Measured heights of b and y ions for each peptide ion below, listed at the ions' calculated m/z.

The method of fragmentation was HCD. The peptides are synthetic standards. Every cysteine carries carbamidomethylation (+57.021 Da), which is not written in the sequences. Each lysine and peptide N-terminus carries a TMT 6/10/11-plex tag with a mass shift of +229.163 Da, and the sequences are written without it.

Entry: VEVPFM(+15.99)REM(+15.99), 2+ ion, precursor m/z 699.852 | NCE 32
166.053 / 70 [y1]
295.096 / 30 [y2]
329.239 / 340 [b1]
451.197 / 50 [y3]
458.281 / 730 [b2]
552.807 / 130 [b7^2]
557.350 / 1000 [b3]
617.329 / 150 [b8^2]
801.471 / 350 [b5]
842.354 / 160 [y6]
941.422 / 90 [y7]
948.506 / 80 [b6]
1070.464 / 90 [y8]

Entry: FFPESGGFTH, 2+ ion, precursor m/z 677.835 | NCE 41
156.077 / 1000 [y1]
257.124 / 180 [y2]
377.239 / 550 [b1]
404.193 / 20 [y3]
461.214 / 20 [y4]
518.236 / 20 [y5]
524.307 / 710 [b2]
605.268 / 30 [y6]
621.360 / 20 [b3]
750.402 / 200 [b4]
831.363 / 40 [y8]
837.434 / 70 [b5]
894.456 / 130 [b6]
951.477 / 330 [b7]
978.432 / 10 [y9]
1098.546 / 60 [b8]

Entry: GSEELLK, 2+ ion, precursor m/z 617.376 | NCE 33
287.192 / 240 [b1]
374.224 / 190 [b2]
376.276 / 1000 [y1]
489.360 / 390 [y2]
503.266 / 400 [b3]
602.444 / 420 [y3]
632.309 / 660 [b4]
731.486 / 270 [y4]
745.393 / 470 [b5]
858.477 / 370 [b6]
860.529 / 90 [y5]
947.561 / 120 [y6]

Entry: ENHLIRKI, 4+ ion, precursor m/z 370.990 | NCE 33
132.102 / 30 [y1]
305.661 / 130 [b3^2]
323.234 / 200 [y3^2]
331.533 / 20 [b6^3]
336.901 / 150 [y6^3]
359.213 / 250 [b1]
362.203 / 20 [b4^2]
374.915 / 30 [y7^3]
379.776 / 900 [y4^2]
436.318 / 1000 [y5^2]
473.256 / 520 [b2]
489.360 / 110 [y2]
504.848 / 50 [y6^2]
561.869 / 40 [y7^2]
610.315 / 130 [b3]

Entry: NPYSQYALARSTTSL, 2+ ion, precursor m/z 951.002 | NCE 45
132.102 / 30 [y1]
219.134 / 60 [y2]
344.213 / 1000 [b1]
441.266 / 170 [b2]
604.329 / 180 [b3]
664.362 / 20 [y6]
691.361 / 160 [b4]
735.400 / 70 [y7]
791.415 / 60 [b12^2]
819.420 / 300 [b5]
848.484 / 40 [y8]
919.521 / 60 [y9]
982.483 / 110 [b6]
1053.520 / 70 [b7]
1082.584 / 50 [y10]
1166.604 / 30 [b8]
1210.643 / 20 [y11]
1297.675 / 40 [y12]
1557.791 / 30 [y14]

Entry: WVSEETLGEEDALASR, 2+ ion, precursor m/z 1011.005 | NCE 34
175.119 / 220 [y1]
262.151 / 70 [y2]
333.188 / 80 [y3]
416.250 / 790 [b1]
446.272 / 60 [y4]
515.318 / 450 [b2]
517.309 / 1000 [y5]
602.350 / 130 [b3]
632.336 / 140 [y6]
731.393 / 170 [b4]
761.379 / 120 [y7]
860.435 / 190 [b5]
890.421 / 30 [y8]
947.443 / 160 [y9]
961.483 / 170 [b6]
1060.527 / 90 [y10]
1074.567 / 120 [b7]
1131.588 / 40 [b8]
1161.575 / 120 [y11]
1260.631 / 60 [b9]
1290.617 / 90 [y12]
1389.674 / 30 [b10]
1419.660 / 40 [y13]
1504.700 / 100 [b11]
1506.692 / 180 [y14]
1575.738 / 20 [b12]
1605.760 / 110 [y15]
1688.822 / 10 [b13]
1846.891 / 20 [b15]

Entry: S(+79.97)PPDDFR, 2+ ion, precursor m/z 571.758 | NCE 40
175.119 / 240 [y1]
322.187 / 1000 [y2]
397.169 / 220 [b1]
437.214 / 110 [y3]
552.241 / 10 [y4]
649.294 / 50 [y5]
706.301 / 10 [b4]
746.347 / 180 [y6]
821.328 / 30 [b5]

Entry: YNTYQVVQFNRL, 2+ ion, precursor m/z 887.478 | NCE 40
288.203 / 130 [y2]
393.234 / 720 [b1]
402.246 / 140 [y3]
507.276 / 560 [b2]
549.314 / 120 [y4]
608.324 / 750 [b3]
677.373 / 160 [y5]
771.387 / 560 [b4]
776.441 / 180 [y6]
821.931 / 50 [b11^2]
875.510 / 140 [y7]
899.446 / 1000 [b5]
998.514 / 490 [b6]
1003.568 / 110 [y8]
1097.583 / 180 [b7]
1166.632 / 150 [y9]
1225.641 / 90 [b8]
1267.679 / 100 [y10]
1381.722 / 180 [y11]

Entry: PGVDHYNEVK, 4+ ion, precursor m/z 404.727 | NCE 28
238.176 / 20 [y2^2]
359.718 / 10 [y4^2]
376.276 / 1000 [y1]
449.735 / 222 [b6^2]
475.344 / 434 [y2]
571.277 / 131 [b8^2]
604.387 / 111 [y3]
718.430 / 91 [y4]

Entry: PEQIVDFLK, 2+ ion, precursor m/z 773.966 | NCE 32
376.276 / 1000 [y1]
456.266 / 320 [b2]
489.360 / 260 [y2]
584.324 / 260 [b3]
636.428 / 890 [y3]
697.408 / 270 [b4]
751.455 / 350 [y4]
796.477 / 230 [b5]
850.524 / 310 [y5]
911.504 / 810 [b6]
963.608 / 210 [y6]
1058.572 / 160 [b7]
1091.666 / 190 [y7]
1171.656 / 300 [b8]